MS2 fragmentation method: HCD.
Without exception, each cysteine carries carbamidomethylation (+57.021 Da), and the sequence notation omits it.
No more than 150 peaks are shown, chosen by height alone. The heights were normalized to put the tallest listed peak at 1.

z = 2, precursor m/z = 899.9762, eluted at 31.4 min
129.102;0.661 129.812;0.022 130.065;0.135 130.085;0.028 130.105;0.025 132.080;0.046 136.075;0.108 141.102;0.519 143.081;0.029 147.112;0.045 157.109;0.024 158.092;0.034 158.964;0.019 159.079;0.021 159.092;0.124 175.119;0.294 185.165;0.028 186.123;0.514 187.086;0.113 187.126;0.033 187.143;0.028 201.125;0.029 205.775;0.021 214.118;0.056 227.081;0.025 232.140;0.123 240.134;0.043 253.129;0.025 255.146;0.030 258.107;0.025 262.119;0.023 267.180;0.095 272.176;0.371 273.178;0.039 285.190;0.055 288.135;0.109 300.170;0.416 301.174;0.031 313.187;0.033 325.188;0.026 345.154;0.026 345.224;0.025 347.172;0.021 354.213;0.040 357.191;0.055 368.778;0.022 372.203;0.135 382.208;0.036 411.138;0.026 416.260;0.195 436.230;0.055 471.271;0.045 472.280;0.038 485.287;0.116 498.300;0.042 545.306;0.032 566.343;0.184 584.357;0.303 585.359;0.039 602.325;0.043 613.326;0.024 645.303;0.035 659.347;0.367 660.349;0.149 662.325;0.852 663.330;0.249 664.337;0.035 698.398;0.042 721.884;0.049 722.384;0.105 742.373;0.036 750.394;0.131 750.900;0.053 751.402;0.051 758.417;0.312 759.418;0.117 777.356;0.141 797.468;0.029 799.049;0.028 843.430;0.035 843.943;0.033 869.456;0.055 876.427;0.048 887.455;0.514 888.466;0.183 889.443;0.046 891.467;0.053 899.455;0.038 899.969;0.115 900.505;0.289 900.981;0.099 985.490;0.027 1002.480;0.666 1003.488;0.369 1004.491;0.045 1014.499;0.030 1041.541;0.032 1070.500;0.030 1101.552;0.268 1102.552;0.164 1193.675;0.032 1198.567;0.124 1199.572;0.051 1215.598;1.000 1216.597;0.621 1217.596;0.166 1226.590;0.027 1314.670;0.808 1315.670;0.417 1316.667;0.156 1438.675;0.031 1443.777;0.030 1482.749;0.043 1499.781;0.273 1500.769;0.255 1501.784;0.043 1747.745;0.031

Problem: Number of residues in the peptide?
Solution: Residues: 17.

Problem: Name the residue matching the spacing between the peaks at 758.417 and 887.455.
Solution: A gap of 129.038 fits glutamate (E), residue mass 129.043.

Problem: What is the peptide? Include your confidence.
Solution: LWGKVNVDEVGGEALGR, probability 99%

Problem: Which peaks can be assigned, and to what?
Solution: 157.109 = y1-H2O, 158.092 = y1-NH3, 159.092 = imm(W), 175.119 = y1, 186.123 = internal-GK, 187.126 = internal-GK isotope, 214.118 = internal-VN, 232.140 = y2, 258.107 = internal-GEA, 272.176 = a2, 273.178 = a2 isotope, 285.190 = internal-GKV, 300.170 = b2, 301.174 = b2 isotope, 313.187 = internal-VNV, 345.224 = y3, 357.191 = b3, 372.203 = internal-WGK, 416.260 = y4, 471.271 = internal-WGKV, 485.287 = b4, 545.306 = y5, 566.343 = b5-H2O, 584.357 = b5, 585.359 = b5 isotope, 602.325 = y6, 659.347 = y7, 660.349 = y7 isotope, 698.398 = b6, 721.884 = y14++, 750.394 = y15++, 750.900 = y15++ isotope, 751.402 = y15++ 2nd isotope, 758.417 = y8, 759.418 = y8 isotope, 797.468 = b7, 843.430 = y16++, 869.456 = y9-H2O, 887.455 = y9, 888.466 = y9 isotope, 891.467 = parent-NH3++, 899.969 = parent++, 1002.480 = y10, 1003.488 = y10 isotope, 1004.491 = y10 2nd isotope, 1041.541 = b9, 1101.552 = y11, 1102.552 = y11 isotope, 1198.567 = y12-NH3, 1199.572 = y12-NH3 isotope, 1215.598 = y12, 1216.597 = y12 isotope, 1217.596 = y12 2nd isotope, 1314.670 = y13, 1315.670 = y13 isotope, 1316.667 = y13 2nd isotope, 1482.749 = y15-NH3, 1499.781 = y15

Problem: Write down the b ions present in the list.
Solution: b2, b3, b4, b5, b6, b7 and b9.

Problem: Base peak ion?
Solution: You are looking at y12 at m/z 1215.598, which corresponds to the last 12 residues (NVDEVGGEALGR), charge 1+.

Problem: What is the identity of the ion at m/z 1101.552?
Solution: mz=1101.552; ion=y11; description=the last 11 residues (VDEVGGEALGR), charge 1+

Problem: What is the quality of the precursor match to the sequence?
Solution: m/z (calc) = 899.9759; error = +0.3 ppm.